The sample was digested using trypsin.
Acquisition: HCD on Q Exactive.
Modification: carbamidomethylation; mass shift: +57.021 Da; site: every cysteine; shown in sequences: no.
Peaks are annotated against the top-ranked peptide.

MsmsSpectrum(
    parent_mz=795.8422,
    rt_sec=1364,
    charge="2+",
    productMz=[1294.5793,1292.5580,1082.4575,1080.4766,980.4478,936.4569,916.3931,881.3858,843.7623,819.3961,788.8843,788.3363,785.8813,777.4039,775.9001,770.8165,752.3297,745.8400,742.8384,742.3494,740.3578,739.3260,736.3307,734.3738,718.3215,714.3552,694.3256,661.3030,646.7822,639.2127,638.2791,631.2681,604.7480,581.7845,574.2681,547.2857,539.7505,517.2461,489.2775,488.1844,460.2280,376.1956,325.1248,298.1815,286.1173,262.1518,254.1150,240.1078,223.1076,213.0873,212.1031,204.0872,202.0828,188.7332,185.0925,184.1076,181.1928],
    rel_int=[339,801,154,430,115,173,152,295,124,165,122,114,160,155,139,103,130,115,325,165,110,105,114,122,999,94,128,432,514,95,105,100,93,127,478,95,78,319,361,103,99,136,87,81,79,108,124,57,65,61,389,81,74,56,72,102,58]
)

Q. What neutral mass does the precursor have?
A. In daltons, 1589.670, from (m/z − 1.00728) × 2.

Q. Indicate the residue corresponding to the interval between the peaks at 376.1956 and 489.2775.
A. Subtraction gives 113.0819, which matches the residue mass of leucine or isoleucine (L/I) (113.0841).

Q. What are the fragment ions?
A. 184.1076: a(3); 212.1031: b(3); 262.1518: y(2); 376.1956: y(3); 489.2775: y(4); 646.7822: y(11)(2+); 714.3552: y(6)-H2O; 819.3961: y(7); 1080.4766: y(9); 1292.5580: y(11)

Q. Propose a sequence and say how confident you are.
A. GGPSPDTCSQDLNSR
Certainty: 0.99

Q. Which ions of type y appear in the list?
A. y2, y3, y4, y7, y9 and y11.

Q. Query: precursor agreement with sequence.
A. The calculated m/z comes out at 795.8443, for an error of -2.6 ppm.

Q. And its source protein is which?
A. Cystatin-F (CST7, O76096), residues 19 to 33.